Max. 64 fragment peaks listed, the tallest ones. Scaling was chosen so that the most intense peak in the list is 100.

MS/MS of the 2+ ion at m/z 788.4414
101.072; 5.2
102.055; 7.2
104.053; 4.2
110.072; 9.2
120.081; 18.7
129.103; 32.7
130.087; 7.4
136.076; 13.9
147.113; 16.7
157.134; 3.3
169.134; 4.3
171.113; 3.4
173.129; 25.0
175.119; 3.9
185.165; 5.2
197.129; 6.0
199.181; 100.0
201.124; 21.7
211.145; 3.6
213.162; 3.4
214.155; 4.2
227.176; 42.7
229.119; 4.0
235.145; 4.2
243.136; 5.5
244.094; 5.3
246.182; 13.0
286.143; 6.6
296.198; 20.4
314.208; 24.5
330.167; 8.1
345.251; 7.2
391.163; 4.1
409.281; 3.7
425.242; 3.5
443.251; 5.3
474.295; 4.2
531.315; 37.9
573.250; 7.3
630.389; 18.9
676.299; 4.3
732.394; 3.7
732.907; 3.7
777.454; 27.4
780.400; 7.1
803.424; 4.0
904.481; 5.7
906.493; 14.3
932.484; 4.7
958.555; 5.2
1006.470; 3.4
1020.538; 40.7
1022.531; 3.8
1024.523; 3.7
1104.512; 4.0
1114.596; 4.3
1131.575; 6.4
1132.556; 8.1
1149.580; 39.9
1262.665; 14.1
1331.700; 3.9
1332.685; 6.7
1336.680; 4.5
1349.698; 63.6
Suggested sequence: LISLENEFVGEVVK - near certain, 99%
Mods: none
Elemental formula: C72H118N16O23
Calculated monoisotopic mass: 1574.8556 Da
Mass error: +8.0 ppm
Share of listed intensity explained: 81%
Bonds covered: 12 of 13
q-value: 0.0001
Protein match: Valine--tRNA ligase (valS, Q6LZP0)
Protein's organism: Methanococcus maripaludis
Neutral mass: 1574.868 Da
Residues whose order the peaks leave open: none
Fragment assignments: 147.113 y1, 246.182 y2, 345.251 y3, 474.295 y4, 531.315 y5, 630.389 y6, 777.454 y7, 906.493 y8, 1020.538 y9, 1149.580 y10, 1262.665 y11, 1349.698 y12, 227.176 b2, 314.208 b3, 129.103 y1-H2O, 130.087 y1-NH3, 1131.575 y10-H2O, 1132.556 y10-NH3, 296.198 b3-H2O, 409.281 b4-H2O, 199.181 a2, 173.129 int(IS-CO), 201.124 int(IS), 229.119 int(EV), 243.136 int(LE), 244.094 int(EN), 286.143 int(VGE), 330.167 int(SLE), 391.163 int(NEF), 443.251 int(ISLE), 102.055 imm E, 120.081 imm F

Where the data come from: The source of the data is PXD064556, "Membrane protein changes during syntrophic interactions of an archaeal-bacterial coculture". Species in the dataset: Nitratidesulfovibrio vulgaris str. Hildenborough and Methanococcus maripaludis S2. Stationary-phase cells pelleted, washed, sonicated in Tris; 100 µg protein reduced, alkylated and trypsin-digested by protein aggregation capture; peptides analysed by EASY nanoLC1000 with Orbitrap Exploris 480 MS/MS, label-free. Conditions of this sample: treatment: monoculture; material: whole cells; medium: CCMA medium, anaerobic, 37 °C; time: stationary phase. Digestion enzyme: trypsin. Fragmentation: HCD; instrument: Orbitrap Exploris 480.